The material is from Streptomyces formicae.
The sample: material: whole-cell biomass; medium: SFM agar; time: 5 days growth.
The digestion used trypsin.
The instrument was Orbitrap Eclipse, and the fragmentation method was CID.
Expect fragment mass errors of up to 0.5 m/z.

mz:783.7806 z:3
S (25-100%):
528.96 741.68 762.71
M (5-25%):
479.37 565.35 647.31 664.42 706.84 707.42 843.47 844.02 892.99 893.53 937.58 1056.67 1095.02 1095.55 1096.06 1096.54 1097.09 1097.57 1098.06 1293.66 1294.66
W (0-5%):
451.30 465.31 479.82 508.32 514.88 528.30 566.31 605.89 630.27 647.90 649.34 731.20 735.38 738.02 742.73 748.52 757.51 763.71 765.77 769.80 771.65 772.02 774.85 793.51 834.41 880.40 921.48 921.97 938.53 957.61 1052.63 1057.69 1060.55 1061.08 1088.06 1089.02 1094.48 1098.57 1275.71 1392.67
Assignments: 528.96 b4^2+; 1293.66 y11; 706.84 b8^2+; 1056.67 b4; 892.99 b12^2+; 565.35 y3; 647.31 y11^2+; 843.47 b11^2+; 937.58 y7; 664.42 y4; 1294.66 y11 isotope; 479.37 b3^2+; 921.48 b13^2+; 1057.69 b4 isotope; 508.32 y2; 566.31 y3 isotope; 938.53 y7 isotope
Best candidate: [+304.2071]-K[+304.2071]GYVPGSDGSEVGGK[+304.2071] (confident)
Mods: a TMTpro tag on the N-terminus, a TMTpro tag on K1 and a TMTpro tag on K15
Formula: C85[13C]21H172N20[15N]6O32
Precursor error: +1.8 ppm
Intensity explained: 37%
Bonds covered: 6 of 14
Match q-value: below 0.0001
Protein match: Putative membrane protein (KY5_4048, A0A291QC33)
Residues: 120-134
Species: Streptomyces formicae
Residues whose order the peaks leave open: K1-Y3, P5-D8, G9-E11, G14-K15